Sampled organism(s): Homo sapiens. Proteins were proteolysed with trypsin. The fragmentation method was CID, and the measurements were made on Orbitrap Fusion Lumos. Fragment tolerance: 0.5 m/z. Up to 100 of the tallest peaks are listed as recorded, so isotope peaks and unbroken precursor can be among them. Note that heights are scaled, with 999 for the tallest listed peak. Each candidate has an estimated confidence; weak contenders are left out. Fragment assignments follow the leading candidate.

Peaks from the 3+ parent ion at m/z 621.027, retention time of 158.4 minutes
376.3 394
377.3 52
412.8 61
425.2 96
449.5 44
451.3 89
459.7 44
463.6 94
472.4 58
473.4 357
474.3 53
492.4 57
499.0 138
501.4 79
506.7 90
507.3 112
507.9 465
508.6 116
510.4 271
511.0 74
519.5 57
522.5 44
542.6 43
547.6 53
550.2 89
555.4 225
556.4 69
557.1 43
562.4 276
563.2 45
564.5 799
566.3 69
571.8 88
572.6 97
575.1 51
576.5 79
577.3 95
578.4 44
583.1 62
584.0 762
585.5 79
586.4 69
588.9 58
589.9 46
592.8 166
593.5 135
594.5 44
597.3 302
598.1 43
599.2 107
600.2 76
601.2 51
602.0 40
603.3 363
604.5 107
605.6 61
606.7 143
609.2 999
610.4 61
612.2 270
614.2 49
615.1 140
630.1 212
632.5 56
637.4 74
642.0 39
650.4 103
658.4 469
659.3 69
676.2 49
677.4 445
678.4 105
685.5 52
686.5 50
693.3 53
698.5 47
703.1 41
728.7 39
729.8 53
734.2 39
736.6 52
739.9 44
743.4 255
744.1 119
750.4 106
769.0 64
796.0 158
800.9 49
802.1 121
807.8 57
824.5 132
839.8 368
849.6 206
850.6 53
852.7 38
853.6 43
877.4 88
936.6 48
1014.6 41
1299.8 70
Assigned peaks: y1 +K[+229.1629] (376.3); y2 +W (562.4); y3 +D (677.4); y4 +F (824.5); y5++ +T (463.6); y6++ +S (506.7); b3 +[+229.1629]-FLF (637.4); b4 +L (750.4); b5 +V (849.6); b5++ (425.2); b6 +S (936.6); b8++ +TF (592.8); b9 +D (1299.8); b9++ (650.4); b2-H2O (472.4); b7-H2O++ (510.4); b8-H2O++ (584.0); precursor-H2O+++ (615.1); y2 isotope (563.2); y3 isotope (678.4); b5 isotope (850.6)
Leading candidate: [+229.1629]-FLFLVSTFDWK[+229.1629] (prob. 99%)
Mods: a TMT 6/10/11-plex tag on the N-terminus and a TMT 6/10/11-plex tag on K11
Theoretical neutral mass: 1860.0591 Da
Matched intensity: 28%
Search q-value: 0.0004
Source protein: Nucleolar protein 6 (NOL6, Q9H6R4)
Location: 903-913
Order not shown by the fragments: F1-F3